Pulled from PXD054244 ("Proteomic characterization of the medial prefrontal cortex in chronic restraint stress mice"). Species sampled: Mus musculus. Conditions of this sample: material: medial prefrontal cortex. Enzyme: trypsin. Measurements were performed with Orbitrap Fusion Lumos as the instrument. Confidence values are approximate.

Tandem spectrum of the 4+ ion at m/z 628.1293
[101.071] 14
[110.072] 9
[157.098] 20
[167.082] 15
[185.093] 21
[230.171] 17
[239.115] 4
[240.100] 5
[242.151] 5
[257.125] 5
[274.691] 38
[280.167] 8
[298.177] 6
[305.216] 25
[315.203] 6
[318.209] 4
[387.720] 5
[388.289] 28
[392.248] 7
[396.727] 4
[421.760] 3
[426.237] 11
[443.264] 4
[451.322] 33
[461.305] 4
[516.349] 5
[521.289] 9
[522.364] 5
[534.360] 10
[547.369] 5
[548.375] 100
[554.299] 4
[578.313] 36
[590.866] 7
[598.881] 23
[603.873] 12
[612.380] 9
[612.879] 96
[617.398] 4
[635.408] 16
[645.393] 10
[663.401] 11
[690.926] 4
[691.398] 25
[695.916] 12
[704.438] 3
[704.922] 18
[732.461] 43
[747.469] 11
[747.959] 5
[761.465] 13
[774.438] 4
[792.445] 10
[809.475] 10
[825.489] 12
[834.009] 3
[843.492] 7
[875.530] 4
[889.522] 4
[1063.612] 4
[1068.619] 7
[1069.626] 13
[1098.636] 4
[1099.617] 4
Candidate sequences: {"(tmtpro)-SEGITK(tmtpro)PSLQQPSPK(tmtpro)": "99%"}
Theoretical neutral mass: 2508.4733 Da | Precursor error: +5.9 ppm | Intensity explained: 75% | Bond coverage: 13 of 14 | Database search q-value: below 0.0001 | Measured neutral mass: 2508.488 Da
Annotation: 101.071 is imm(Q), 157.098 is int(PS-CO), 167.082 is int(PS-H2O), 185.093 is int(PS), 242.151 is int(LQ), 257.125 is int(QQ), 274.691 is y2²⁺, 280.167 is int(PSL-H2O), 298.177 is int(PSL), 305.216 is cleaved tag, 318.209 is y3²⁺, 392.248 is b1, 421.760 is y5-H2O²⁺, 426.237 is int(PSLQ), 451.322 is y1, 516.349 is int(TK(tmtpro)-H2O), 521.289 is b2, 534.360 is int(TK(tmtpro)), 548.375 is y2, 554.299 is int(PSLQQ), 578.313 is b3, 603.873 is b6-H2O²⁺, 612.879 is b6²⁺, 617.398 is y3-H2O, 635.408 is y3, 663.401 is a4, 691.398 is b4, 695.916 is b8-H2O²⁺, 704.922 is b8²⁺, 732.461 is y4, 761.465 is b9²⁺, 774.438 is b5-H2O, 792.445 is b5, 825.489 is b10²⁺, 843.492 is y5-NH3, 889.522 is b11²⁺